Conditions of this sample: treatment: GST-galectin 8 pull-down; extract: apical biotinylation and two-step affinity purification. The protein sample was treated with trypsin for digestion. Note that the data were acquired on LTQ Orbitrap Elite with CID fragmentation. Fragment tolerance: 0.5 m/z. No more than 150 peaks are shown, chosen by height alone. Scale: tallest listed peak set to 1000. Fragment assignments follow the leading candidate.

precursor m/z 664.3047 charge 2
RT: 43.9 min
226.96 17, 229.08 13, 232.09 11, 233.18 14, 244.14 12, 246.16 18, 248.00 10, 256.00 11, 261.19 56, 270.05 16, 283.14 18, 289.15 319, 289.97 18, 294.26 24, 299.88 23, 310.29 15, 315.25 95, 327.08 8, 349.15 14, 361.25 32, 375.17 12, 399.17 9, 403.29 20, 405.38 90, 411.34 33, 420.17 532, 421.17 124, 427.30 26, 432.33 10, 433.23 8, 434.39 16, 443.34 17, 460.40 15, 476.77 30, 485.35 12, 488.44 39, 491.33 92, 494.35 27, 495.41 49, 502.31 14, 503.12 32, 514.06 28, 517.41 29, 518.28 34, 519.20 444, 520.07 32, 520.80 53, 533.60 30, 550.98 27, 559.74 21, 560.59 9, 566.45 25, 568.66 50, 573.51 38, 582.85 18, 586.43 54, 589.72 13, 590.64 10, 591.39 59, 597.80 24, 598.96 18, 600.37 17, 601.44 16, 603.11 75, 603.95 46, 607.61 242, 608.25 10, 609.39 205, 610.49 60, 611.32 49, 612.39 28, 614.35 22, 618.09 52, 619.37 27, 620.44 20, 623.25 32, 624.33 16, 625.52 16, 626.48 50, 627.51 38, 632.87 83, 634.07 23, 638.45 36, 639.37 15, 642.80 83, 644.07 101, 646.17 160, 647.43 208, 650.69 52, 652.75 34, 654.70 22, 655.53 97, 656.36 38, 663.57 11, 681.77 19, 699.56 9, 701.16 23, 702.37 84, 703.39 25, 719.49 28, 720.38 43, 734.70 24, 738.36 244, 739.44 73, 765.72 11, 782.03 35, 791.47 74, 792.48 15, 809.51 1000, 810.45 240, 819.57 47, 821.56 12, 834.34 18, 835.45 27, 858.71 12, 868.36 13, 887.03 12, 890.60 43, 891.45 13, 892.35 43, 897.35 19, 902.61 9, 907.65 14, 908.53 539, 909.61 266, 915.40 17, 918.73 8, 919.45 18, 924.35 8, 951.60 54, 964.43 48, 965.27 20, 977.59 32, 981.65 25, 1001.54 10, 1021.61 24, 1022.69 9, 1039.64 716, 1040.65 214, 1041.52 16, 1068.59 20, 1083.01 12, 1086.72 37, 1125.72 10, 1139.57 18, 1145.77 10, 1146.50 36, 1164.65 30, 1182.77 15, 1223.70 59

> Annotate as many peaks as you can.
494.35 = y4, 609.39 = y5 +D, 738.36 = y6 +E, 809.51 = y7 +A, 405.38 = y7^2, 908.53 = y8 +V, 1039.64 = y9 +M, 607.61 = y10^2 +C[+71.0371], 289.15 = b2 +NC[+71.0371], 420.17 = b3 +M, 519.20 = b4 +V, 591.39 = y5-H2O, 720.38 = y6-H2O, 791.47 = y7-H2O, 890.60 = y8-H2O, 1021.61 = y9-H2O, 702.37 = b6-NH3, 964.43 = b8-NH3, 261.19 = a2, 491.33 = a4, 655.53 = precursor-H2O^2, 421.17 = b3 M+1, 520.07 = b4 M+1, 610.49 = y5 M+1, 703.39 = b6-NH3 M+1, 739.44 = y6 M+1, 792.48 = y7-H2O M+1, 810.45 = y7 M+1, 909.61 = y8 M+1, 965.27 = b8-NH3 M+1, 1022.69 = y9-H2O M+1, 1040.65 = y9 M+1

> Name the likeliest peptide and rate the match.
NC[+71.0371]MVAEDFTVK
Match probability: 90%

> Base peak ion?
That's y7 at m/z 809.51, in other words the last 7 residues (AEDFTVK), charge 1+.

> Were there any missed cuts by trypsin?
None were missed.